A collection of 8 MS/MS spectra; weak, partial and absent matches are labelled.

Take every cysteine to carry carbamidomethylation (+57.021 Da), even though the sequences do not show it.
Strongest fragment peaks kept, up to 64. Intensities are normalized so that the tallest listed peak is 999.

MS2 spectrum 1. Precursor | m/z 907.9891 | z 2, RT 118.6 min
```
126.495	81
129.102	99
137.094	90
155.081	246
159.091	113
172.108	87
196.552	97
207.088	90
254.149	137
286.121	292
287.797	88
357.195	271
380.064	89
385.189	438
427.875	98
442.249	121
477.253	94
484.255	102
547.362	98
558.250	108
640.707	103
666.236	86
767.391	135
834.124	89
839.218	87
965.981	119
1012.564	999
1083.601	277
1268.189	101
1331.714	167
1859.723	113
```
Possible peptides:
1) PGMVVTFAPPQLTTEVK: 0.90
Annotation:
1012.564 y9
1083.601 y10 +A
1331.714 y12 +TF
155.081 b2 +PG
286.121 b3 +M
385.189 b4 +V
484.255 b5 +V
129.102 y1-H2O
357.195 a4

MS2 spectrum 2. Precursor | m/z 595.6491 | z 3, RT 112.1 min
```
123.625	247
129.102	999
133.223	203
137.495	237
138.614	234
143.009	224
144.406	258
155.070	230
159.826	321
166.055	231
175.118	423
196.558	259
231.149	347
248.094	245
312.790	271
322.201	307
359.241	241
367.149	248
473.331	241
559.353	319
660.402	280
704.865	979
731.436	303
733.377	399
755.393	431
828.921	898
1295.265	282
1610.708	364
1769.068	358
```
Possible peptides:
1) KFTPQEVAMATVTALR, carrying a sodium ion in place of a proton (+21.982 Da) at an undetermined site: 0.90
Annotation:
175.118 y1 +R
359.241 y3 +AL
559.353 y5 +VT
660.402 y6 +T
731.436 y7 +A
704.865 y13++
755.393 y14++ +T
828.921 y15++ +F

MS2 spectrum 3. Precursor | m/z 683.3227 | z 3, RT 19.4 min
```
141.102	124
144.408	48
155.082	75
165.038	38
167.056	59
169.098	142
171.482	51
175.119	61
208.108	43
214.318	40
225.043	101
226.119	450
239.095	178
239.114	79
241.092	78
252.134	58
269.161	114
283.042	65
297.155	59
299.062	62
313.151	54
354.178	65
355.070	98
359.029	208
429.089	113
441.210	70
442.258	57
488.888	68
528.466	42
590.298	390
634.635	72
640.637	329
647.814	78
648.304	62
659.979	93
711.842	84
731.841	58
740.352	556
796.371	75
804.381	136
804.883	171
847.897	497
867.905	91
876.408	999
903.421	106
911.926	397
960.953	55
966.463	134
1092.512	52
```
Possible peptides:
1) AGPAGSQGQDGRP(+15.99)GPP(+15.99)GP(+15.99)SGPR: 0.25
2) AGPAGSQGQDGRP(+15.99)GPP(+15.99)GPSGP(+15.99)R: 0.25
3) AGPAGSQGQDGRP(+15.99)GP(+15.99)P(+15.99)GPSGPR: 0.15
The peaks do not settle the modification site.
Annotation, assuming the first:
175.119 y1 +R
966.463 y10
590.298 y12++ +GR
647.814 y13++ +D
711.842 y14++ +Q
740.352 y15++ +G
804.381 y16++ +Q
847.897 y17++ +S
876.408 y18++ +G
911.926 y19++ +A
640.637 y20+++ +P
226.119 b3 +AGP
297.155 b4 +A
354.178 b5 +G
441.210 b6 +S
731.841 b16++
903.421 y19-NH3++
208.108 b3-H2O
269.161 a4
141.102 PA-CO internal
155.082 GP internal
169.098 PA internal
313.151 PAGS internal
804.883 y16++ 13C

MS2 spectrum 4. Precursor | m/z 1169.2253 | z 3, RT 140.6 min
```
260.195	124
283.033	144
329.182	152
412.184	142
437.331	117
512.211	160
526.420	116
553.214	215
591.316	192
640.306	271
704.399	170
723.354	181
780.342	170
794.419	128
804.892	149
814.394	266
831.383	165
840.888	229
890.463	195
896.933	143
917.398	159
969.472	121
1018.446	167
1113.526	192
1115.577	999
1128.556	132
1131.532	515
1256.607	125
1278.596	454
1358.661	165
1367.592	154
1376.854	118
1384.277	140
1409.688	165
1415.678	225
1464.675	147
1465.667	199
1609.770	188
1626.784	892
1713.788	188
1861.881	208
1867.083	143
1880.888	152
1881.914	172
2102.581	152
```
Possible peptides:
1) FN(-17.03)GGGHINHTIFWTNLSPNGGGEPQGELMEAIK: 0.60
2) FNGGGHIN(-17.03)HTIFWTNLSPNGGGEPQGELMEAIK: 0.05
The peaks do not settle the modification site.
Annotation, assuming the first:
260.195 y2 +IK
591.316 y5 +MEA
704.399 y6 +L
890.463 y8 +GE
1115.577 y10 +PQ
1358.661 y13 +GGE
1415.678 y14 +G
1626.784 y16 +PN
553.214 b6
780.342 b8 +IN
917.398 b9 +H
1018.446 b10 +T
1131.532 b11 +I
1278.596 b12 +F
1464.675 b13 +W
896.933 b16++ +TNL
804.892 y16-H2O++
1113.526 b11-H2O
831.383 b15-H2O++
1861.881 b17-H2O
329.182 TNL internal
412.184 GEPQ internal
512.211 PNGGGE internal
1465.667 b13 13C

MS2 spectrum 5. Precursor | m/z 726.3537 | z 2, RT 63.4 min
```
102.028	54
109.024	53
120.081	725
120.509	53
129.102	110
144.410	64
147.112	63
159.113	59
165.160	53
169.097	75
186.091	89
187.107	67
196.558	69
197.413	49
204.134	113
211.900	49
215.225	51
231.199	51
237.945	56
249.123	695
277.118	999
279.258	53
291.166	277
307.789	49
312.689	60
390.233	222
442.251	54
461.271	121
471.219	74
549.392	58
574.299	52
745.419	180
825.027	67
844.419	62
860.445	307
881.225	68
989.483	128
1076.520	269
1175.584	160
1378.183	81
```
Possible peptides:
1) FEVSEN(+0.98)GNLAVSGK: 0.99
Annotation:
147.112 y1 +K
204.134 y2 +G
291.166 y3 +S
390.233 y4 +V
461.271 y5 +A
745.419 y8 +GNL
860.445 y9 +N(+0.98)
989.483 y10 +E
1076.520 y11 +S
1175.584 y12 +V
277.118 b2 +FE
129.102 y1-H2O
187.107 y2-NH3
249.123 a2
120.081 imm(F)

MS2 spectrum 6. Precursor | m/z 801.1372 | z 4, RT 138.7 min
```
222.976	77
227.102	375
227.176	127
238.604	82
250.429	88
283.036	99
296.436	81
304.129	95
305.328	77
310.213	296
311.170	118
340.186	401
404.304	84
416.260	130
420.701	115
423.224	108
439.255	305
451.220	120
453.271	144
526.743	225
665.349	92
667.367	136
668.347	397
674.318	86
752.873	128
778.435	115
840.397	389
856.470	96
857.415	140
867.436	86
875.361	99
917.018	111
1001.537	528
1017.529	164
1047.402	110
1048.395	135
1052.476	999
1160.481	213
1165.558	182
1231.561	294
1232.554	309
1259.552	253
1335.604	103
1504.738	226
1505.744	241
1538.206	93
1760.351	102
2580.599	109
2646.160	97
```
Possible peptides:
1) YASICQ(-17.03)M(+15.99)HGIVPIVEPEILPDGDHDLQR: 0.35
Annotation:
416.260 y3 +LQR
668.347 y5 +HD
840.397 y7 +GD
420.701 y7++
1052.476 y9 +PD
526.743 y9++
1165.558 y10 +L
1504.738 y13 +PEI
752.873 y13++
1047.402 b9
1160.481 b10 +I
1259.552 b11 +V
304.129 b3-H2O
1231.561 a11
310.213 IVP internal
340.186 PEI internal
439.255 PIVE internal
453.271 PEIL internal
665.349 PIVEPE internal
1232.554 a11 13C
1505.744 y13 13C

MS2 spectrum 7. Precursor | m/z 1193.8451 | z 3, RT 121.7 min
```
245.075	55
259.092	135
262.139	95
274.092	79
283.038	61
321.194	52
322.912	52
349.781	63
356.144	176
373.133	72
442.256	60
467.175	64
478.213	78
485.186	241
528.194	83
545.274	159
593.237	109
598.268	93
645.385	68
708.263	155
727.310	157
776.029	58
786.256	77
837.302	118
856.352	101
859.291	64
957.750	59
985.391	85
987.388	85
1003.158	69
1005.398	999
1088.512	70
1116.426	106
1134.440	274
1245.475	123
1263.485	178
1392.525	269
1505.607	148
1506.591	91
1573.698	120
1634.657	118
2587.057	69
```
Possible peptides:
1) LSMNVGLDEQIEDEP(+15.99)EEELEEEPAEDDSEDK at M+1: 0.90
Annotation:
262.139 y2 +DK
478.213 y4 +SE
593.237 y5 +D
708.263 y6 +D
837.302 y7 +E
1005.398 y9 +PA
1134.440 y10 +E
1263.485 y11 +E
1392.525 y12 +E
1505.607 y13 +L
1634.657 y14 +E
545.274 b5
1573.698 b14
987.388 y9-H2O
1116.426 y10-H2O
1245.475 y11-H2O
245.075 DE internal
259.092 EE internal
356.144 EEP internal
373.133 DEQ internal
485.186 EEEP internal
528.194 PAEDD internal

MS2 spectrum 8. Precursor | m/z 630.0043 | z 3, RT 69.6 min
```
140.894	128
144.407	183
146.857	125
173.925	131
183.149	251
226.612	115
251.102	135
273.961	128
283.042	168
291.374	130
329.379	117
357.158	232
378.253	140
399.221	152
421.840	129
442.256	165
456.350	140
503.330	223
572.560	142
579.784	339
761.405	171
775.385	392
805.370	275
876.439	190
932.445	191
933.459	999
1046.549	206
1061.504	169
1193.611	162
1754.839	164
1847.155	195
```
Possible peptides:
1) PLKPMQFLGDEETVRK: 0.90
Annotation:
503.330 y4
761.405 y6 +EE
876.439 y7 +D
933.459 y8 +G
1046.549 y9 +L
1193.611 y10 +F
775.385 y13++ +PMQ
183.149 a2
357.158 PMQ internal

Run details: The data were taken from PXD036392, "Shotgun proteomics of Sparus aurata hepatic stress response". In terms of species, the sample is from Sparus aurata. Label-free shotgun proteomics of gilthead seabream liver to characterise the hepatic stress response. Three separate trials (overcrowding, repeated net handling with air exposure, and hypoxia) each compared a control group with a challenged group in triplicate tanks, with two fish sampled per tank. Proteins were cut into peptides with trypsin. Acquisition instrument: Q Exactive.